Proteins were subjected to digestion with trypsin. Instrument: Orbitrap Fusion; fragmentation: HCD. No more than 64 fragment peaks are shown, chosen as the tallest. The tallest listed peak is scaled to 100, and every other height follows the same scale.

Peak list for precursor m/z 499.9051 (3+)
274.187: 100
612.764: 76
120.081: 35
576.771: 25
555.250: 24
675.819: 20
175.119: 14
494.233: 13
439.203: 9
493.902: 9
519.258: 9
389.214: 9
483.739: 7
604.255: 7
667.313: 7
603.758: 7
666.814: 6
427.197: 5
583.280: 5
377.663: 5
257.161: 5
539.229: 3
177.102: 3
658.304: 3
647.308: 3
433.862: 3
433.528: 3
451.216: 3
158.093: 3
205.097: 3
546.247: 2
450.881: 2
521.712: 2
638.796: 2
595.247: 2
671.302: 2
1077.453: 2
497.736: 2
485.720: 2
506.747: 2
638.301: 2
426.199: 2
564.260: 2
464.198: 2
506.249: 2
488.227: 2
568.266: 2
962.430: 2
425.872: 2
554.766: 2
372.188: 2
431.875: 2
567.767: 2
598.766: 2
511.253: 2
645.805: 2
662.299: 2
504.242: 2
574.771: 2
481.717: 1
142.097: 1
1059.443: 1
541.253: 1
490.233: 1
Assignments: {"120.08": "imm. F", "158.09": "y1-NH3+", "175.12": "y1+", "177.10": "a2+", "205.10": "b2+", "257.16": "y2-NH3+", "274.19": "y2+", "372.19": "y3-NH3+", "389.21": "y3+", "431.88": "y12+++", "450.88": "y13+++", "451.22": "y13+++ isotope", "493.90": "precursor-H2O+++", "494.23": "precursor-NH3+++", "511.25": "y9++", "554.77": "y10++", "574.77": "y11-NH3++", "583.28": "y11++", "638.30": "y12-H2O++", "638.80": "y12-NH3++", "647.31": "y12++", "666.81": "y13-H2O++", "667.31": "y13-H2O++ isotope", "675.82": "y13++"}
Peptide call: FGQGSGPIVLDDVR plus a calcium ion in place of two protons (+37.947 Da), site not determined
ID confidence: probable, 90%
Precursor neutral mass: 1496.693 Da